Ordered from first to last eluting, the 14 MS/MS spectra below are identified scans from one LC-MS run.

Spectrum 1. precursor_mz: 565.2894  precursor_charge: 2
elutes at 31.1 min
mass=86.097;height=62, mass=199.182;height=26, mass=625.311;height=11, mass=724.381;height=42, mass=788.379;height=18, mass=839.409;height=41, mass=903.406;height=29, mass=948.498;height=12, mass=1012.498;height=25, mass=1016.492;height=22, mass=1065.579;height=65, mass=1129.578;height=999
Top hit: LLDHRM[Oxidation]TEV
Confidence: fairly confident, 90%
Next best: ILNHM[Oxidation]VTASAG (doubtful, 5%)
PTMs: oxidation on M6
Mass error: +4.0 ppm
Peak assignments (top candidate): 86.097 is immonium L/I, 199.182 is a2, 788.379 is y6, 903.406 is y7, 1012.498 is b8, 1016.492 is y8

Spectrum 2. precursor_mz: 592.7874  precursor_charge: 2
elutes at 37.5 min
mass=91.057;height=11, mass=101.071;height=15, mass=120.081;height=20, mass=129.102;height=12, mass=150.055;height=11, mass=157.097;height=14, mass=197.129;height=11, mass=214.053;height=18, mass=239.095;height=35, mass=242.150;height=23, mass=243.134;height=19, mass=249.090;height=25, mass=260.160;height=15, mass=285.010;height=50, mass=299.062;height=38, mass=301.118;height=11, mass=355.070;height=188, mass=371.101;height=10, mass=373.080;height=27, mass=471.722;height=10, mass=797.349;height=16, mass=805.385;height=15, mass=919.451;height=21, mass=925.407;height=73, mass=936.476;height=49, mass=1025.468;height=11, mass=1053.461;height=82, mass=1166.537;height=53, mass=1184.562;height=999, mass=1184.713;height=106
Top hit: TM[Oxidation]SEKGFQQI
Confidence: fairly confident, 90%
PTMs: oxidation on M2
Mass error: +5.0 ppm
Peak assignments: 101.071 is immonium Q, 120.081 is immonium F, 242.150 is y2-H2O, 243.134 is y2-NH3, 249.090 is b2, 260.160 is y2, 797.349 is b7, 919.451 is y8-NH3, 925.407 is b8, 936.476 is y8, 1025.468 is a9, 1053.461 is b9, 1184.562 is precursor

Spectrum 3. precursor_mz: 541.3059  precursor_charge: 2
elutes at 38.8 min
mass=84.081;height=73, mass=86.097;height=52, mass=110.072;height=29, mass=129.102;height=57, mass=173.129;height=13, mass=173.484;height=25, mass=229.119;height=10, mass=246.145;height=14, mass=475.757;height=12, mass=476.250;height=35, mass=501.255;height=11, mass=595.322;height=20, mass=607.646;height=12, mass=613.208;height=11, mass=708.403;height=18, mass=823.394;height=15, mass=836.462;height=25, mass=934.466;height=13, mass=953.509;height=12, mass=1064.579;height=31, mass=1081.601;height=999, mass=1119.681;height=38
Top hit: KLESHLQNL
Confidence: fairly confident, 90%
PTMs: none
Mass error: +4.1 ppm
Peak assignments: 84.081 is immonium K-NH3, 86.097 is immonium L/I, 110.072 is immonium H, 229.119 is y2-NH3, 246.145 is y2, 475.757 is b8++, 595.322 is b5, 708.403 is b6, 823.394 is y7-NH3, 836.462 is b7, 953.509 is y8, 1081.601 is precursor

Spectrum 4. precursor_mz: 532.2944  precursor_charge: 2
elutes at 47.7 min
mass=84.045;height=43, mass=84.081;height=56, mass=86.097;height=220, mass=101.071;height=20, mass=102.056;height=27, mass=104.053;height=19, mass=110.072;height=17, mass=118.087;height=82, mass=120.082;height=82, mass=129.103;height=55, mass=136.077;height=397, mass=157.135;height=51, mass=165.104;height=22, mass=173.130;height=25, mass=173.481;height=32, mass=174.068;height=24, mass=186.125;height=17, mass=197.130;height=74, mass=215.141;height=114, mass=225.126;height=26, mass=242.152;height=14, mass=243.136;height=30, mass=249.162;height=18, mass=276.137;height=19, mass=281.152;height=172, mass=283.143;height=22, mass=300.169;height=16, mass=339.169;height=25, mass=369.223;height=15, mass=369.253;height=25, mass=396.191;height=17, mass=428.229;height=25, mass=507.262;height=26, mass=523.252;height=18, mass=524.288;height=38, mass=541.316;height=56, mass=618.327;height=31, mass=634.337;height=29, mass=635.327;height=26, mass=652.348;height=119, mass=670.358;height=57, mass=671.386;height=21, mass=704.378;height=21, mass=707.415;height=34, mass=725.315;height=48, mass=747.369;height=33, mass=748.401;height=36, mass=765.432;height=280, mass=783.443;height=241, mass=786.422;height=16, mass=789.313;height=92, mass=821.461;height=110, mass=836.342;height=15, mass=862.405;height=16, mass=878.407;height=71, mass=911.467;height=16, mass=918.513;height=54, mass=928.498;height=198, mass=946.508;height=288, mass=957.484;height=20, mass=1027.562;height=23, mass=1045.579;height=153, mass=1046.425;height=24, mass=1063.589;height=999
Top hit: ELNGKQIYV
Confidence: confident, 99%
PTMs: none
Mass error: +3.1 ppm
Peak assignments: 84.045 is immonium E-H2O, 84.081 is immonium K-NH3, 86.097 is immonium L/I, 101.071 is immonium Q, 102.056 is a1, 118.087 is y1, 136.077 is immonium Y, 186.125 is int. GK, 215.141 is a2, 225.126 is b2-H2O, 242.152 is int. QI, 243.136 is b2, 281.152 is y2, 300.169 is int. NGK, 339.169 is b3-H2O, 396.191 is b4-H2O, 428.229 is int. NGKQ, 524.288 is b5-H2O, 652.348 is b6-H2O, 670.358 is b6, 707.415 is y6, 765.432 is b7-H2O, 783.443 is b7, 821.461 is y7, 918.513 is a8, 928.498 is b8-H2O, 946.508 is b8, 1063.589 is precursor

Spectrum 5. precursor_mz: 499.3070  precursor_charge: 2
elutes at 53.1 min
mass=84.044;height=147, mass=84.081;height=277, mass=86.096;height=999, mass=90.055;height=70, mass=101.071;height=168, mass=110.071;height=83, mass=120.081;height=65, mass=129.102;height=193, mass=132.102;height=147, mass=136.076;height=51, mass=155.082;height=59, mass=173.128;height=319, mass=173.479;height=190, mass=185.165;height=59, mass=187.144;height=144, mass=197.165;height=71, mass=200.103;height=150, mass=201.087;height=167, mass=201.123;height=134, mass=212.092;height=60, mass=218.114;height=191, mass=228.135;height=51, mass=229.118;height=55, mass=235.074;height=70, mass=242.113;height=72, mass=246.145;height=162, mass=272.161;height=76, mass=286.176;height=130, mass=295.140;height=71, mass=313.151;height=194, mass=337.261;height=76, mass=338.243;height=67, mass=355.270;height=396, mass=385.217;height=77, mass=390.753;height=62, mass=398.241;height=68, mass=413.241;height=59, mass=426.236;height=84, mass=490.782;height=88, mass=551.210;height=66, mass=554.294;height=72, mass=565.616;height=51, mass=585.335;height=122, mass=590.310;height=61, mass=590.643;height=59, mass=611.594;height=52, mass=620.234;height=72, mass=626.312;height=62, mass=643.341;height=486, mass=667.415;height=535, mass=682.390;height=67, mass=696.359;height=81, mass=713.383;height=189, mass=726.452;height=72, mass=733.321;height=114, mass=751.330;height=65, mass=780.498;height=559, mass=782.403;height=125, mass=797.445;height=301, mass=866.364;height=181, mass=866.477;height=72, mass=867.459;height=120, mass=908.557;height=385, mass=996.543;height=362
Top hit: KLLPGSAIQA
Confidence: fairly confident, 90%
PTMs: none
Mass error: +2.7 ppm
Peak assignments: 84.044 is immonium Q-NH3, 84.081 is immonium K-NH3, 86.096 is immonium L/I, 90.055 is y1, 101.071 is immonium Q, 155.082 is int. PG, 200.103 is y2-H2O, 201.087 is y2-NH3, 218.114 is y2, 242.113 is int. PGS, 272.161 is int. SAI, 313.151 is int. PGSA, 337.261 is b3-H2O, 338.243 is b3-NH3, 355.270 is b3, 390.753 is b8++, 426.236 is int. PGSAI, 554.294 is int. PGSAIQ, 626.312 is y7-NH3, 643.341 is y7, 667.415 is b7, 780.498 is b8, 908.557 is b9

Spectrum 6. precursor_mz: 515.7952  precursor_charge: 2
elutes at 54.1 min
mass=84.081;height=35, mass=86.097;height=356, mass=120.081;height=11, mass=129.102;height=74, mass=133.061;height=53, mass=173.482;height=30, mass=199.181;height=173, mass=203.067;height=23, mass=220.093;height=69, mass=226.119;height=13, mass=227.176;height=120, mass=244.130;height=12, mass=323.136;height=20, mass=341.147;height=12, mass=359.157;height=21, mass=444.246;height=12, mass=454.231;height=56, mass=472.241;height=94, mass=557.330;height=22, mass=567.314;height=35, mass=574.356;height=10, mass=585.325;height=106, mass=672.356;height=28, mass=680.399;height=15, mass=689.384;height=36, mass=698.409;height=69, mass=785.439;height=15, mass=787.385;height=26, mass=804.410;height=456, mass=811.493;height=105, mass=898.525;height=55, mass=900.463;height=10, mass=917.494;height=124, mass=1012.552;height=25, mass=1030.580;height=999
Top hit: ILDDKLISN
Confidence: confident, 99%
PTMs: none
Mass error: +5.1 ppm
Peak assignments: 84.081 is immonium K-NH3, 86.097 is immonium L/I, 133.061 is y1, 199.181 is a2, 203.067 is y2-NH3, 220.093 is y2, 227.176 is b2, 244.130 is int. DK, 359.157 is int. DDK, 472.241 is int. LDDK, 557.330 is y5-NH3, 567.314 is b5-H2O, 574.356 is y5, 585.325 is b5, 672.356 is y6-NH3, 680.399 is b6-H2O, 689.384 is y6, 698.409 is b6, 787.385 is y7-NH3, 804.410 is y7, 811.493 is b7, 898.525 is b8, 900.463 is y8-NH3, 917.494 is y8, 1030.580 is precursor

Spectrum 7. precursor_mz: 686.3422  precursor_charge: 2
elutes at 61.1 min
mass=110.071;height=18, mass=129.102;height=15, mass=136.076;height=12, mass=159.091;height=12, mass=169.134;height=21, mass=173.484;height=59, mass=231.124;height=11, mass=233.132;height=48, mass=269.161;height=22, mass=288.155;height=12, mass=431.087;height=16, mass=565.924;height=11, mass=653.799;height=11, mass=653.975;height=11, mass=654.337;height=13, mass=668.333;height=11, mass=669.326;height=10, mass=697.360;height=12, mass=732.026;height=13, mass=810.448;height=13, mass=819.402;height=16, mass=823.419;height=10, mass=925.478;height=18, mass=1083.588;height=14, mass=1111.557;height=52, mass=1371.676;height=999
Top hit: M[Oxidation]LWDLNEGKHL
Confidence: fairly confident, 90%
PTMs: oxidation on M1
Mass error: +3.3 ppm
Peak assignments: 110.071 is immonium H, 159.091 is immonium W, 233.132 is a2, 269.161 is y2, 654.337 is precursor-CH4SO++, 697.360 is y6, 810.448 is y7, 925.478 is y8, 1111.557 is y9, 1371.676 is precursor

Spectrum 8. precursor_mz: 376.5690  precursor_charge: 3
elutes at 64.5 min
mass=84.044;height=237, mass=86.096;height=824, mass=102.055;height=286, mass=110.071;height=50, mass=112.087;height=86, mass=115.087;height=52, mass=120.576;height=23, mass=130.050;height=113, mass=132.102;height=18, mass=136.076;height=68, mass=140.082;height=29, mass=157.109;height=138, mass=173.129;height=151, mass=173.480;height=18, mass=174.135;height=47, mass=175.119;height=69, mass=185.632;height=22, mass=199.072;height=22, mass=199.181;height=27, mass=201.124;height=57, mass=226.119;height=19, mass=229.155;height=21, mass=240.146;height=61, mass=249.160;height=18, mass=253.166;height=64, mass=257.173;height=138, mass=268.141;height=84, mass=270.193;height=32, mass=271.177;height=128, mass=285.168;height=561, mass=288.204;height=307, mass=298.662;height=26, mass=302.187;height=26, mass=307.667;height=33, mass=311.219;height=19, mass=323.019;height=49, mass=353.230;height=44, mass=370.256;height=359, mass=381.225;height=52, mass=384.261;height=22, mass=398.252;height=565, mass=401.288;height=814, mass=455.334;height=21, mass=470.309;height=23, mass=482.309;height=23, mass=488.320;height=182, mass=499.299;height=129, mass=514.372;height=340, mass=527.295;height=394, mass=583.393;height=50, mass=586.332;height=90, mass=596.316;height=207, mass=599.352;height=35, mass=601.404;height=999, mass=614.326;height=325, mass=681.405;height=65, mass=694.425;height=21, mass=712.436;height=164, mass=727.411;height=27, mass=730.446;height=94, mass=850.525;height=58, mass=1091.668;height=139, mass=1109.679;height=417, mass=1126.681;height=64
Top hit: RQLESLIRL
Confidence: confident, 99%
PTMs: none
Mass error: +2.6 ppm
Peak assignments: 84.044 is immonium E-H2O, 86.096 is immonium L/I, 102.055 is immonium E, 112.087 is immonium R-NH3, 132.102 is y1, 173.129 is int. SL-CO, 201.124 is int. SL, 257.173 is a2, 268.141 is b2-NH3, 270.193 is y2-H2O, 271.177 is y2-NH3, 285.168 is b2, 288.204 is y2, 298.662 is b5-H2O++, 307.667 is b5++, 370.256 is a3, 381.225 is b3-NH3, 384.261 is y3-NH3, 398.252 is b3, 401.288 is y3, 470.309 is int. SLIR, 499.299 is a4, 514.372 is y4, 527.295 is b4, 583.393 is y5-H2O, 586.332 is a5, 596.316 is b5-H2O, 601.404 is y5, 614.326 is b5, 712.436 is y6-H2O, 727.411 is b6, 730.446 is y6

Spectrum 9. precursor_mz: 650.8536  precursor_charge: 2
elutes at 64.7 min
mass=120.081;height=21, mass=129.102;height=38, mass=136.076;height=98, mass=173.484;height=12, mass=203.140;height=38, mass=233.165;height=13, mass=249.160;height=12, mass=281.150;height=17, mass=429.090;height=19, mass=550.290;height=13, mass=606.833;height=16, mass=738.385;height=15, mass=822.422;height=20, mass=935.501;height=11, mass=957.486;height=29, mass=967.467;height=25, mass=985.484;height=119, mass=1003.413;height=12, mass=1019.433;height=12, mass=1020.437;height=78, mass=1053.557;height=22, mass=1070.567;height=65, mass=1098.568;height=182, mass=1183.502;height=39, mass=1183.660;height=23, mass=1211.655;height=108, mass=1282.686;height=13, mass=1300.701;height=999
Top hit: KTMKGFEYILA
Confidence: fairly confident, 90%
PTMs: none
Mass error: +2.3 ppm
Peak assignments: 120.081 is immonium F, 136.076 is immonium Y, 203.140 is y2, 822.422 is b7, 957.486 is a8, 967.467 is b8-H2O, 985.484 is b8, 1070.567 is a9, 1098.568 is b9, 1183.660 is a10, 1211.655 is b10, 1300.701 is precursor

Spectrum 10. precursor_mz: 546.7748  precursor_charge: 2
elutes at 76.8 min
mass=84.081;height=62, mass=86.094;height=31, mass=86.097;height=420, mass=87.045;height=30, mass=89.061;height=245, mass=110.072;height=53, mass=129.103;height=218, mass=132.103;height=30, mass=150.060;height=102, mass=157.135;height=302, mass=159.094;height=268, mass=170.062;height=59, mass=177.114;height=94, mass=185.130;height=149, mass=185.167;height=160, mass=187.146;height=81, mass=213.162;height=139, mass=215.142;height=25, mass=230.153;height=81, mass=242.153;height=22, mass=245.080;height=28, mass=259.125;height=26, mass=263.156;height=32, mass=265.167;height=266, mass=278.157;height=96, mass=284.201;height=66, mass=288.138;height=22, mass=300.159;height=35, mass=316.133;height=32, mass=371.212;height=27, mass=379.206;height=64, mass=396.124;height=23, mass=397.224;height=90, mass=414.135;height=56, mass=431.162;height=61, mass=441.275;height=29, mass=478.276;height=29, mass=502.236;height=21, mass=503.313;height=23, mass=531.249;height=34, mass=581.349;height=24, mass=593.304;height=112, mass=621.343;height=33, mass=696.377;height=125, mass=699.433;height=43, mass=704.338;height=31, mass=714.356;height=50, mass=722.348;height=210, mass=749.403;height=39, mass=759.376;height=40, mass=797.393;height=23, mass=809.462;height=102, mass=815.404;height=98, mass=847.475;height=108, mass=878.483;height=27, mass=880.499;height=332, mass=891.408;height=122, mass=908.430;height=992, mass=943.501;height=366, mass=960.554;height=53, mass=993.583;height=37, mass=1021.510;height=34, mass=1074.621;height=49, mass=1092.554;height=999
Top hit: ALWEDVTKM
Confidence: confident, 99%
PTMs: none
Mass error: +2.7 ppm
Peak assignments: 84.081 is immonium K-NH3, 86.097 is immonium L/I, 150.060 is y1, 157.135 is a2, 159.094 is immonium W, 185.130 is b2, 230.153 is int. TK, 245.080 is int. ED, 278.157 is y2, 288.138 is int. WE-CO, 316.133 is int. WE, 371.212 is b3, 379.206 is y3, 431.162 is int. WED, 478.276 is y4, 593.304 is y5, 704.338 is y6-H2O, 714.356 is b6, 722.348 is y6, 797.393 is b7-H2O, 815.404 is b7, 891.408 is y7-NH3, 908.430 is y7, 943.501 is b8, 1021.510 is y8, 1092.554 is precursor

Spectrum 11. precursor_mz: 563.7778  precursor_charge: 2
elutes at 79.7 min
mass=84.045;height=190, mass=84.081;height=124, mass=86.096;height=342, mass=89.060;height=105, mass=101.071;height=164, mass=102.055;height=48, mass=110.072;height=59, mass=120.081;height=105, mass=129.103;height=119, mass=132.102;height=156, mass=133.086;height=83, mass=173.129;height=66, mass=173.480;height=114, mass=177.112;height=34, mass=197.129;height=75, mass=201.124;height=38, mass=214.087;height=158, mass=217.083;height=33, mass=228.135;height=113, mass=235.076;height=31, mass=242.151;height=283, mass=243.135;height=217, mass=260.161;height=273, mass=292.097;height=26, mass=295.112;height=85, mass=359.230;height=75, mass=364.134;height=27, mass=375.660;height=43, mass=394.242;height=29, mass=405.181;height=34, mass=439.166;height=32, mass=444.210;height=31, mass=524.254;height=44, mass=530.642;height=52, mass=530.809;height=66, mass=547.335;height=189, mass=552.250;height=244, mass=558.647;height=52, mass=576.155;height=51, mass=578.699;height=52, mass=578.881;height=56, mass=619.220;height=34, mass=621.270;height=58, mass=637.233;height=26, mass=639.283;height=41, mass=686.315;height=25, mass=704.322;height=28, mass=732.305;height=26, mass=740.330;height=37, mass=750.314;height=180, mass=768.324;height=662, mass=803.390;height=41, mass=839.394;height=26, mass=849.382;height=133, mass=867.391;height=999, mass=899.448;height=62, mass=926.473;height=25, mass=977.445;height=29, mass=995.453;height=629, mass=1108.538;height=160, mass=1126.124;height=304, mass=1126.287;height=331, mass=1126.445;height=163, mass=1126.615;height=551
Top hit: FM[Oxidation]SGLSEVQL
Confidence: confident, 99%
PTMs: oxidation on M2
Mass error: +3.0 ppm
Peak assignments: 84.045 is immonium E-H2O, 86.096 is immonium L/I, 101.071 is immonium Q, 102.055 is immonium E, 120.081 is immonium F, 132.102 is y1, 173.129 is int. LS-CO, 201.124 is int. LS, 217.083 is int. SE, 228.135 is int. VQ, 235.076 is int. M[Oxidation]S, 242.151 is y2-H2O, 243.135 is y2-NH3, 260.161 is y2, 292.097 is int. M[Oxidation]SG, 295.112 is b2, 359.230 is y3, 364.134 is b3-H2O, 405.181 is int. M[Oxidation]SGL, 439.166 is b4, 444.210 is int. SEVQ, 524.254 is a5, 552.250 is b5, 621.270 is b6-H2O, 639.283 is b6, 704.322 is b7-CH4SO, 740.330 is a7, 750.314 is b7-H2O, 768.324 is b7, 803.390 is b8-CH4SO, 839.394 is a8, 849.382 is b8-H2O, 867.391 is b8, 977.445 is b9-H2O, 995.453 is b9

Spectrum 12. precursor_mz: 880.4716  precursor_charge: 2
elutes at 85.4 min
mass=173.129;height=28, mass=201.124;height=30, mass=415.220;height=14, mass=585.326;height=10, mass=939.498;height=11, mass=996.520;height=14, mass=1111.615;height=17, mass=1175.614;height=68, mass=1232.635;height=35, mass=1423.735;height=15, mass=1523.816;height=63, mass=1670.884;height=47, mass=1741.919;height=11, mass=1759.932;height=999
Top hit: SLVDLGPPLM[Oxidation]EKQVFA
Confidence: fairly confident, 90%
PTMs: oxidation on M10
Mass error: +3.4 ppm
Peak assignments: 173.129 is a2, 201.124 is b2, 415.220 is b4, 585.326 is b6, 1111.615 is y10-CH4SO, 1175.614 is y10, 1232.635 is y11, 1523.816 is b14, 1670.884 is b15, 1759.932 is precursor

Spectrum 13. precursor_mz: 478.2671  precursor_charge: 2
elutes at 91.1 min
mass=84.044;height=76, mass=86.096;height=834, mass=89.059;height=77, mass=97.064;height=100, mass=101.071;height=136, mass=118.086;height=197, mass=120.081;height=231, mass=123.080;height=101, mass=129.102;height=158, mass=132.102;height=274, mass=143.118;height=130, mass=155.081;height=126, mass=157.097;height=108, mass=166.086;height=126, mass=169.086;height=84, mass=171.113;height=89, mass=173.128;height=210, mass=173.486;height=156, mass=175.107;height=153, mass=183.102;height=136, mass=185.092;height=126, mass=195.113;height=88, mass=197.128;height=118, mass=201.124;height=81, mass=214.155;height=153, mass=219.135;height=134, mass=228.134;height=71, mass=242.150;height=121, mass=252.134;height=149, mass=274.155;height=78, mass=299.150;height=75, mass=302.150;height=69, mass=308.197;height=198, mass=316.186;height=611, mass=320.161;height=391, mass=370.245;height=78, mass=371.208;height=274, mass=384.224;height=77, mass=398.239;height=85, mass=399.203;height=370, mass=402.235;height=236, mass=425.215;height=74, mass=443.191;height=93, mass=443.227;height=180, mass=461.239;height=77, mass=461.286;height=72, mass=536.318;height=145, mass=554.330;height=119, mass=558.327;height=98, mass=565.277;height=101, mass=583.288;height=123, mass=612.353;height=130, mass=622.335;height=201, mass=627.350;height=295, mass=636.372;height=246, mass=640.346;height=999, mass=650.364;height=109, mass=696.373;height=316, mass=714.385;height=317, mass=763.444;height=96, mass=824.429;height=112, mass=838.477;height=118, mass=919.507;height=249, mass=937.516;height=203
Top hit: QLPPGFPSI
Confidence: fairly confident, 95%
PTMs: none
Mass error: +2.3 ppm
Peak assignments: 84.044 is immonium Q-NH3, 86.096 is immonium L/I, 101.071 is a1, 120.081 is immonium F, 132.102 is y1, 201.124 is y2-H2O, 214.155 is a2, 219.135 is y2, 242.150 is b2, 252.134 is int. PPG, 302.150 is int. PGF, 308.197 is int. LPP, 316.186 is y3, 399.203 is int. PPGF, 583.288 is int. PPGFPS, 612.353 is a6, 622.335 is b6-H2O, 640.346 is b6, 696.373 is y7-H2O, 714.385 is y7, 824.429 is b8

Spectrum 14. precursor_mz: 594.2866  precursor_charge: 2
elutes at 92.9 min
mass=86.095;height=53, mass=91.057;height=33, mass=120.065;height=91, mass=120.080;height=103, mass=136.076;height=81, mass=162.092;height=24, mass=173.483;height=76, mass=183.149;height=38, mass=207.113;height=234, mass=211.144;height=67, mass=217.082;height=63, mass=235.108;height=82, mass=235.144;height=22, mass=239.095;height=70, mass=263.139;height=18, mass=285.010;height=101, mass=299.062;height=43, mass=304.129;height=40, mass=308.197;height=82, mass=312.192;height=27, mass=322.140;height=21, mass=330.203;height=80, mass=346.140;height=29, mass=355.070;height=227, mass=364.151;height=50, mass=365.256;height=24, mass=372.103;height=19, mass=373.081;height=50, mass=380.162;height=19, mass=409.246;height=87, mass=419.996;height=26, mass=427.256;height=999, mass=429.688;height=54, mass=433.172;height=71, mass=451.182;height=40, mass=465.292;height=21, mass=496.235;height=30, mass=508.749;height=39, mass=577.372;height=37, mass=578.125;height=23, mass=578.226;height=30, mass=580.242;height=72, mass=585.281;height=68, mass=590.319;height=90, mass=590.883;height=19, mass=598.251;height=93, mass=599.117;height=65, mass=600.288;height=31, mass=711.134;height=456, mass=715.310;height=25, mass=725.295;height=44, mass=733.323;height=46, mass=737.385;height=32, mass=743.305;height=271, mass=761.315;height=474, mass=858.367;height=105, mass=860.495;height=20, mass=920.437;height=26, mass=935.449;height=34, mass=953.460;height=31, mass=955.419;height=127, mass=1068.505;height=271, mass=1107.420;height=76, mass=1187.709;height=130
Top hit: SFSEFYPPLT
Confidence: confident, 99%
PTMs: none
Mass error: +3.4 ppm
Peak assignments: 86.095 is immonium L/I, 120.065 is y1, 120.080 is immonium F, 136.076 is immonium Y, 183.149 is int. PL-CO, 207.113 is a2, 211.144 is int. PL, 217.082 is int. SE, 235.108 is b2, 304.129 is b3-H2O, 308.197 is int. PPL, 312.192 is y3-H2O, 322.140 is b3, 330.203 is y3, 346.140 is int. FSE-H2O, 364.151 is int. FSE, 409.246 is y4-H2O, 427.256 is y4, 433.172 is b4-H2O, 451.182 is b4, 580.242 is b5-H2O, 585.281 is precursor-H2O++, 590.319 is y5, 598.251 is b5, 733.323 is a6, 737.385 is y6, 743.305 is b6-H2O, 761.315 is b6, 858.367 is b7, 935.449 is y8-H2O, 953.460 is y8, 955.419 is b8, 1068.505 is b9

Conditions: organism=Homo sapiens. Sample details: run type: fraction series; strain: SK-N-MC expressing HLA-A*02:01; material: cells; health: Ewing sarcoma; treatment: untreated; extract: HLA class I peptides (bb7.2 immunoprecipitation); fraction: 7. Peptides analyzed as is, no protease digest. Acquisition was done on Orbitrap Fusion.